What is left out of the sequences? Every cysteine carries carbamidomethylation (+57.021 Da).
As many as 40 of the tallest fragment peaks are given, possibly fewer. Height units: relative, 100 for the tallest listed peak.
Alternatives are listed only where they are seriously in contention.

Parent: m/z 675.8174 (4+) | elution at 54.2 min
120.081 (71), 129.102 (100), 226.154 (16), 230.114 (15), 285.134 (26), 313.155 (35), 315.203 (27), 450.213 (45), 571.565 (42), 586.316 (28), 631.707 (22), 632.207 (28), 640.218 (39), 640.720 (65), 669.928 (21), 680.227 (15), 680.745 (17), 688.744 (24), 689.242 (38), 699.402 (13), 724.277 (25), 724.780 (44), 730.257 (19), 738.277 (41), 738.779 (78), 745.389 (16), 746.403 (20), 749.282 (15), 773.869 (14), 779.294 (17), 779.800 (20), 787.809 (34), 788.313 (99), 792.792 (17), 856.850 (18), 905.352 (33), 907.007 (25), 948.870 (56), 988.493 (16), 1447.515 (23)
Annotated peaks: 315.203 (y3); 586.316 (y6); 699.402 (y7); 129.102 (b2++)
Best match: KKAAAPAPEEEM[Oxidation]DECEQALAAEPKA [60%]; alternatively anything else [40%]
Observed mass: 2699.240 Da

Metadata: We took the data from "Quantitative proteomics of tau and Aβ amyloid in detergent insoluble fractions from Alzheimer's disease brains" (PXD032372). The sample under study is from Homo sapiens. Recorded for this sample: material: frontal cortex; clinical group: Alzheimer's disease. Digestion was done with Lys-N. Which instrument and fragmentation? Orbitrap Eclipse and HCD.